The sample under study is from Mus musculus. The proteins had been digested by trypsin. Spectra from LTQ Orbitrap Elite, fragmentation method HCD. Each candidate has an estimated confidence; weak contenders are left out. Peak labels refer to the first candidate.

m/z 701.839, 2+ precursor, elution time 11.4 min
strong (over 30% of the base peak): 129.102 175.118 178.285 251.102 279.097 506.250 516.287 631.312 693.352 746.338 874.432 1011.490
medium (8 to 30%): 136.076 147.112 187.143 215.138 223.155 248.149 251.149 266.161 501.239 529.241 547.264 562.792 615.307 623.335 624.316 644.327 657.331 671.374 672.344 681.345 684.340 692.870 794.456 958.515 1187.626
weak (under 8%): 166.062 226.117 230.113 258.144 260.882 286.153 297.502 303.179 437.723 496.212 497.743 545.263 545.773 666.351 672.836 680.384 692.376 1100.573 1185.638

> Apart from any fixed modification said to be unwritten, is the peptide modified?
No modifications to list.

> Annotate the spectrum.
y_1 +R (175.118), y_2 +Q (303.179), y_4 +NV (516.287), y_5 +D (631.312), y_6 +D (746.338), y_7 +K (874.432), y_7^2 (437.723), y_8 +H (1011.490), y_8^2 (506.250), y_9^2 +I (562.792), y_10^2 +Y (644.327), b_2 +DY (279.097), b_4 +IH (529.241), b_5 +K (657.331), y_2-NH3 (286.153), a_2 (251.102), int(IH-CO) (223.155), int(IH) (251.149), int(HK) (266.161), int(HKDD) (496.212), imm(Y) (136.076)

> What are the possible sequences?
DYIHKDDNVQR
Confidence: secure, 99%

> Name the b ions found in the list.
b2, b4 and b5.

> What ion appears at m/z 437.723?
The peak at m/z 437.723 comes from y_7^2, that is, the last 7 residues (KDDNVQR), charge 2+.

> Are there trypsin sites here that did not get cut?
1 altogether: after K5.